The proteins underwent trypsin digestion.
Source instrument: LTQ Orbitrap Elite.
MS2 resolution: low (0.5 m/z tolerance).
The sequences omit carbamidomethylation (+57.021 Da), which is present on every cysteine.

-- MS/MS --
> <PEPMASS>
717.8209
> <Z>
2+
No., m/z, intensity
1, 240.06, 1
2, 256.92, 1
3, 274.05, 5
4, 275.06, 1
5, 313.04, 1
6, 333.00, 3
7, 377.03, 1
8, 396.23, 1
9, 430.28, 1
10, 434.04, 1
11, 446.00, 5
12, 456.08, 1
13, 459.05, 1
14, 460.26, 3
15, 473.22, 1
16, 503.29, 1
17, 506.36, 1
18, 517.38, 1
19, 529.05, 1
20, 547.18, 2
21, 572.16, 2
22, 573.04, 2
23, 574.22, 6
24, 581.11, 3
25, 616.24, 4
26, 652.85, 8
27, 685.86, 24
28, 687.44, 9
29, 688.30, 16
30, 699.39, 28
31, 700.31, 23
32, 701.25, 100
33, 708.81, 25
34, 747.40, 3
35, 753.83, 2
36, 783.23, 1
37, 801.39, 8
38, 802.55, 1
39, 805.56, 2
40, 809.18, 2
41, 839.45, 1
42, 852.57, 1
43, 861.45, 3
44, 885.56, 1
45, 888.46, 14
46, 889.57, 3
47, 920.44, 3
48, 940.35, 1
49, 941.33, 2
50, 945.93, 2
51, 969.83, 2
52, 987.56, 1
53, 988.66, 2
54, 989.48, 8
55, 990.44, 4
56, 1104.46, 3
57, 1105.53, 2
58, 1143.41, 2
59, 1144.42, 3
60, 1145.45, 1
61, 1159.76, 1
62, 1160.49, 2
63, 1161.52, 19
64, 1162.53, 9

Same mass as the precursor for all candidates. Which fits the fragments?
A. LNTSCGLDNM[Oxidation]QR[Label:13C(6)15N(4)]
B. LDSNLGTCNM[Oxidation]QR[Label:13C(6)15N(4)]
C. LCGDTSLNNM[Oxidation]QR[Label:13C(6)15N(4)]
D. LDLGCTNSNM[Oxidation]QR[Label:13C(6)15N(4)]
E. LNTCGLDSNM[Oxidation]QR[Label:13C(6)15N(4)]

Option C. Matched b and y ions: 6 for A, 7 for B, 15 for C, 5 for D and 7 for E.

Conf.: high
Assignments: 274.05 [b2] | 460.26 [y3] | 547.18 [b5] | 574.22 [y4] | 616.24 [b6-18] | 688.30 [y5] | 708.81 [precursor-18^2+] | 747.40 [b7] | 801.39 [y6] | 802.55 [y6 iso1] | 861.45 [b8] | 888.46 [y7] | 889.57 [y7 iso1] | 989.48 [y8] | 990.44 [y8 iso1] | 1144.42 [y10-17] | 1145.45 [y10-17 iso1] | 1161.52 [y10] | 1162.53 [y10 iso1]